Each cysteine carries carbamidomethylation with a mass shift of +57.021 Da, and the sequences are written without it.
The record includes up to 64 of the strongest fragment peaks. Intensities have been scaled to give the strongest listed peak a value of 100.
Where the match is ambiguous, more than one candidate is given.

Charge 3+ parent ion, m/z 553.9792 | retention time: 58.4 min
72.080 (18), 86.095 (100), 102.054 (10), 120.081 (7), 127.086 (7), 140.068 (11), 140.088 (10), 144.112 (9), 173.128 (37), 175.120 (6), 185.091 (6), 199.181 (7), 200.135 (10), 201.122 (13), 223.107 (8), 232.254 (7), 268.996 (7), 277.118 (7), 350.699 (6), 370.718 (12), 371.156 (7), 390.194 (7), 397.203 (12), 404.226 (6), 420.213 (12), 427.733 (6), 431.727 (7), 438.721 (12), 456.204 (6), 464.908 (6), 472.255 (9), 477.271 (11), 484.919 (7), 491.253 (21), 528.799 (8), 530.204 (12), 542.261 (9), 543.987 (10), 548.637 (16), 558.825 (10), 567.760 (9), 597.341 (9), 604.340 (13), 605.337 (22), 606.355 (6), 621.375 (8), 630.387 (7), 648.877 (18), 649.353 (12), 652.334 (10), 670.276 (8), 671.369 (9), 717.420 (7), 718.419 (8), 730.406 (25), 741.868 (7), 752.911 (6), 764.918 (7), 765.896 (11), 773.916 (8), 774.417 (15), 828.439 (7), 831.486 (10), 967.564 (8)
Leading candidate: LSYSAK[Carbamyl]HILIATGSR
How sure: 70%
Close rivals: nothing close
Observed mass: 1658.916 Da
Assigned peaks: 86.095 (L/I immonium); 173.128 (a2); 175.120 (y1); 201.122 (b2); 350.699 (y7-17^2); 420.213 (y4); 472.255 (b8^2); 491.253 (y5); 528.799 (b9^2); 604.340 (y6); 648.877 (y12^2); 671.369 (b12^2); 717.420 (y7); 730.406 (y13^2); 764.918 (y14-18^2); 773.916 (y14^2); 967.564 (y9)

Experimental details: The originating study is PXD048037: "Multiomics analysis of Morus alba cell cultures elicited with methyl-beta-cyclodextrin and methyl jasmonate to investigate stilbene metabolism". Organism(s): Morus alba. Experimental condition: material: suspension culture cells; extract: total protein, phenol extraction, tryptic digest. Digestion enzyme: trypsin. Spectra were acquired by CID fragmentation; the instrument was 6550 iFunnel Q-TOF LC/MS.